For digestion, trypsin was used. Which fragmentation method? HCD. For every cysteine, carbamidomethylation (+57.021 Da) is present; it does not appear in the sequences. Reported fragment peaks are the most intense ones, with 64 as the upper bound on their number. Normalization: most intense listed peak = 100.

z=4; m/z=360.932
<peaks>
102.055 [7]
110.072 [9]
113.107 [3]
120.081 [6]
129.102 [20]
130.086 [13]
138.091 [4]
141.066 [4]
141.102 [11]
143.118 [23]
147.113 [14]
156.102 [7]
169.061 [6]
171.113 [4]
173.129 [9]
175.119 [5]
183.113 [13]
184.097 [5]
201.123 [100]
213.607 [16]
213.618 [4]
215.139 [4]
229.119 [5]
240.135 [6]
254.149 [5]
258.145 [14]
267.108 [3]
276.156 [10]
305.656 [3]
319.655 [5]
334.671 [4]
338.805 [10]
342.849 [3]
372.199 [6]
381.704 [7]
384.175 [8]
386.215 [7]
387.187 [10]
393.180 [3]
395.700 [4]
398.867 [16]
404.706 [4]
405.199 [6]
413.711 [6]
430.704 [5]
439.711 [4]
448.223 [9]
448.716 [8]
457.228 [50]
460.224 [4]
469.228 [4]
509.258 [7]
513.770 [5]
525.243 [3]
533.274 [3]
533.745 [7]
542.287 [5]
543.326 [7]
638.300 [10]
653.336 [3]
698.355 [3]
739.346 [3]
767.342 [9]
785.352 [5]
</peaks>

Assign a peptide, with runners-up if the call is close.
1) DLEGLSQRHEEK, probability 99%

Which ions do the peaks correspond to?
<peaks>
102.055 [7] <imm. E>
110.072 [9] <imm. H>
113.107 [3] <?>
120.081 [6] <?>
129.102 [20] <y1-H2O+>
130.086 [13] <y1-NH3+>
138.091 [4] <?>
141.066 [4] <?>
141.102 [11] <?>
143.118 [23] <int(GL-CO)>
147.113 [14] <y1+>
156.102 [7] <?>
169.061 [6] <?>
171.113 [4] <int(GL)>
173.129 [9] <?>
175.119 [5] <?>
183.113 [13] <?>
184.097 [5] <?>
201.123 [100] <a2+>
213.607 [16] <?>
213.618 [4] <?>
215.139 [4] <?>
229.119 [5] <b2+>
240.135 [6] <?>
254.149 [5] <?>
258.145 [14] <y2-H2O+>
267.108 [3] <int(HE)>
276.156 [10] <y2+>
305.656 [3] <?>
319.655 [5] <?>
334.671 [4] <?>
338.805 [10] <?>
342.849 [3] <y8+++>
372.199 [6] <int(SQR)>
381.704 [7] <?>
384.175 [8] <?>
386.215 [7] <?>
387.187 [10] <y3-H2O+>
393.180 [3] <?>
395.700 [4] <?>
398.867 [16] <?>
404.706 [4] <y6-H2O++>
405.199 [6] <y3+>
413.711 [6] <y6++>
430.704 [5] <?>
439.711 [4] <?>
448.223 [9] <y7-H2O++>
448.716 [8] <y7-NH3++>
457.228 [50] <y7++>
460.224 [4] <?>
469.228 [4] <?>
509.258 [7] <int(SQRH)>
513.770 [5] <y8++>
525.243 [3] <?>
533.274 [3] <y9-H2O++>
533.745 [7] <?>
542.287 [5] <?>
543.326 [7] <?>
638.300 [10] <?>
653.336 [3] <?>
698.355 [3] <y5+>
739.346 [3] <?>
767.342 [9] <?>
785.352 [5] <?>
</peaks>

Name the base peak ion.
Assignment for m/z 201.123: a2+, i.e. the first 2 residues (DL), charge 1+, minus CO.

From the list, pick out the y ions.
y1, y2, y3, y5, y6, y7 and y8.

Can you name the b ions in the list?
b2.

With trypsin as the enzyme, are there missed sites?
1 (after R8).